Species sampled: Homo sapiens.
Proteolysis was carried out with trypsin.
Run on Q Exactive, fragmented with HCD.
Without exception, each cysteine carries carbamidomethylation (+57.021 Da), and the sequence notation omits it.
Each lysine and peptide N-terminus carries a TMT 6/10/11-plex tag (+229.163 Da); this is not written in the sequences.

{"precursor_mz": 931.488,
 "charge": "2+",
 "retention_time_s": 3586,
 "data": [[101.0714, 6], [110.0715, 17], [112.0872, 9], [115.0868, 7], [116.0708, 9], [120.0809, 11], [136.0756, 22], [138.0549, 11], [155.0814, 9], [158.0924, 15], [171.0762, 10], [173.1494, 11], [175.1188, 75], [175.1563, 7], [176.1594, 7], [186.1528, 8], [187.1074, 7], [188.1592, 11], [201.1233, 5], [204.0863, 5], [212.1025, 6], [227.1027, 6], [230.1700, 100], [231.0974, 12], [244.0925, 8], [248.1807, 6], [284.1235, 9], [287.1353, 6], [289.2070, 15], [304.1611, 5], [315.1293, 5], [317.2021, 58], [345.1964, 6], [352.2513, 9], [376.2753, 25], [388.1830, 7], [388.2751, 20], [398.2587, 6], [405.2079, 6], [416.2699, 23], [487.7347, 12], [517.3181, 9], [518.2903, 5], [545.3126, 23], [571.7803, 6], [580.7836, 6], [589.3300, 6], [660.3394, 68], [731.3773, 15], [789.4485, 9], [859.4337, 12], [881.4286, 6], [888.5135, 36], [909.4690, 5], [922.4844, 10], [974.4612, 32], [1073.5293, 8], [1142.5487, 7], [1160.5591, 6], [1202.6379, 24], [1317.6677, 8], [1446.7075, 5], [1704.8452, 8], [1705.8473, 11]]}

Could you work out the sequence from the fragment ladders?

Precursor record: m/z 931.488 | charge 2+ | neutral mass 1860.961 Da.

y ions: C-terminus first, starting mass water plus a proton (19.018):
y1 175.1188: +156.1010 = R
y2 304.1611: +129.0423 = perhaps E
y3 405.2079: +101.0468 = T
y4 518.2903: +113.0824 = L/I
y5 589.3300: +71.0397 = A
y7 789.4485: +200.1185 = a mass that would fit L/I + S, or T + V
y8 888.5135: +99.0650 = V
y(n) 1202.6379: +314.1244 = a mass that would fit Q + W
y(n) 1317.6677: +115.0298 = D
y(n) 1446.7075: +129.0398 = E
What is left from the last y ion to MH+: 415.26 = a mass that would fit W, or S + V, after taking off the terminal +229.16

b ladder, read from the N-terminal end, beginning with a proton (1.007):
b1 317.2021: +316.1948 = S with the terminal +229.16
b2 416.2699: +99.0678 = V
b3 545.3126: +129.0427 = E
b4 660.3394: +115.0268 = D
b5 731.3773: +71.0379 = A
b6 859.4337: +128.0564 = Q
b7 974.4612: +115.0275 = D
b8 1073.5293: +99.0681 = V
b9 1160.5591: +87.0298 = S

Joining the ladders at b 1160.5591 and y 589.3300: 113.09 = L/I

Sequence with mass gaps: SVEDAQDVSLALT(129.0423 Da)R. L stands for leucine or isoleucine, which have the same mass.

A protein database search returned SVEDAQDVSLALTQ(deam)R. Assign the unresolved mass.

Gap 129.0423 -> Q(deam) (129.043)
Its calculated mass is 1860.963 Da, and the precursor gives 1860.961.

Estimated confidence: 99%
Fragment matches: Imm-Q = 101.07; Imm-R-NH3 = 112.09; y1-NH3 = 158.09; y1 = 175.12; int(VS) = 187.11; int(SL) = 201.12; cleaved tag = 230.17; int(TQ(deam)) = 231.10; int(QD) = 244.09; y2-NH3 = 287.14; a1 = 289.21; y2 = 304.16; int(DAQ) = 315.13; b1 = 317.20; y3-NH3 = 388.18; a2 = 388.28; b2-H2O = 398.26; y3 = 405.21; b2 = 416.27; a3 = 517.32; y4 = 518.29; b3 = 545.31; y5 = 589.33; b4 = 660.34; b5 = 731.38; y7 = 789.45; b6 = 859.43; y8 = 888.51; precursor-H2O^2 = 922.48; b7 = 974.46; b8 = 1073.53; b9-H2O = 1142.55; b9 = 1160.56; y11 = 1202.64; y12 = 1317.67; y13 = 1446.71